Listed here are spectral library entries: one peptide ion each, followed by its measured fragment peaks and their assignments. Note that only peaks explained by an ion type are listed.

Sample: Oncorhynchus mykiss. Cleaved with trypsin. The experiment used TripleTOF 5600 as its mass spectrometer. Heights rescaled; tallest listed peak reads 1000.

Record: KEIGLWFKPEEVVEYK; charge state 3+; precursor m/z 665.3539
- 258.147|102 b2
- 310.179|390 y2
- 356.146|173 internal-PEE
- 421.210|205 y3-H2O
- 439.224|246 y3
- 496.755|207 y8²⁺
- 541.325|170 b5
- 619.347|172 y5-H2O
- 620.335|275 y5-NH3
- 683.325|173 internal-PEEVVE
- 766.388|184 y6
- 868.979|172 y14²⁺
- 874.481|171 b7
- 895.439|172 y7
- 992.487|1000 y8
- 1002.562|205 b8
- 1103.584|138 y9-NH3
- 1120.607|102 y9
- 1357.689|68 b11
P(correct): 90%

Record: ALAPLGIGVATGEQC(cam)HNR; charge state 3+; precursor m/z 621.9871
- 238.156|151 b3-H2O
- 256.170|226 b3
- 268.165|687 internal-PLG
- 289.160|226 y2
- 426.217|420 y3
- 536.936|302 y15³⁺
- 537.266|456 y15³⁺ iso1
- 699.836|607 y13²⁺
- 714.314|762 y5
- 900.382|762 y7
- 1001.437|1000 y8
- 1072.470|996 y9
- 1171.506|151 y10
- 1228.565|917 y11
- 1398.642|88 y13
- 1608.767|563 y15
P(correct): 99%

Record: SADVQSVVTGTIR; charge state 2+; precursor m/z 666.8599
- 216.097|70 internal-QS
- 228.135|69 internal-VQ
- 274.103|759 b3
- 345.175|256 a4
- 373.172|145 b4
- 446.271|270 y4
- 501.224|93 b5
- 547.319|309 y5
- 646.388|580 y6
- 745.462|393 y7
- 832.489|1000 y8
- 942.529|115 y9-H2O
- 943.521|162 y9-NH3
- 960.544|985 y9
- 1174.646|69 y11
P(correct): 99%

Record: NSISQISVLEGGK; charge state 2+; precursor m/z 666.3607
- 202.085|117 b2
- 261.153|153 y3
- 297.153|98 b3-H2O
- 298.139|118 b3-NH3
- 315.167|198 b3
- 390.200|98 y4
- 503.286|197 y5
- 689.379|437 y7
- 802.471|315 y8
- 930.529|258 y9
- 1017.552|1000 y10
- 1130.636|123 y11
P(correct): 99%